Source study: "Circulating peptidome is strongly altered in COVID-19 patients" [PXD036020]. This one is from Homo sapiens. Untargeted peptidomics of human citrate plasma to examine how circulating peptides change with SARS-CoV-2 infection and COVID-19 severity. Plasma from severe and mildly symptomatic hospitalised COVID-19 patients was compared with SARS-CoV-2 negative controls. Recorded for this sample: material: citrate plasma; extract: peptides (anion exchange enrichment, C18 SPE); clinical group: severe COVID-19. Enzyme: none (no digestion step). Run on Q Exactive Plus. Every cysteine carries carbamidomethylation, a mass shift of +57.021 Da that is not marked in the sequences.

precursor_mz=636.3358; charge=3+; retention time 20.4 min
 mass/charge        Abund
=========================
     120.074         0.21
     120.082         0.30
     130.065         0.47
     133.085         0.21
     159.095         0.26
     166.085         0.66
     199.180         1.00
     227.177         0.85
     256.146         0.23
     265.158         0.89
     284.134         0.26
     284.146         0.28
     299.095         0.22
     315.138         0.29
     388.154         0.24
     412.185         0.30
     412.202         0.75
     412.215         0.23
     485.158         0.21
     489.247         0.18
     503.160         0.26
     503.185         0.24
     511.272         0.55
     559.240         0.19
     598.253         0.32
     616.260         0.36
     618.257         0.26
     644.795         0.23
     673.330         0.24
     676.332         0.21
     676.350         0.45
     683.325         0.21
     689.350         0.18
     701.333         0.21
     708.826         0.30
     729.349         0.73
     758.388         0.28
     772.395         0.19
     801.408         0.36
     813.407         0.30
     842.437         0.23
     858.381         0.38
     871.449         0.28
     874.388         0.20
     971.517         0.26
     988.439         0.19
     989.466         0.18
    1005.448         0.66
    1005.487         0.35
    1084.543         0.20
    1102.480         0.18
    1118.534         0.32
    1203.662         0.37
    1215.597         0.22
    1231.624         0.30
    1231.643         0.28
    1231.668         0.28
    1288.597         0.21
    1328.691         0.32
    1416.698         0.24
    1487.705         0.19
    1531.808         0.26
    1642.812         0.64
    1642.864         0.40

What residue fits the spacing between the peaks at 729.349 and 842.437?
Observed difference: 113.088. Matching residue: leucine or isoleucine (L/I). Residue mass: 113.084.

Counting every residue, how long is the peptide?
Number of residues: 17.

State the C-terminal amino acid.
F, that is, phenylalanine.

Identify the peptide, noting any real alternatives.
* IIGGSDADIKNFPWQVF	99%

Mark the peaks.
F immonium	120.082
W immonium	159.095
y1	166.085
a2	199.180
b2	227.177
y2	265.158
int. PWQ	412.202
int. PWQV	511.272
y5	676.350
b8	729.349
b15-NH3^2+	813.407
b9	842.437
b16^2+	871.449
b11	1084.543
b12	1231.624
b13	1328.691
b15	1642.812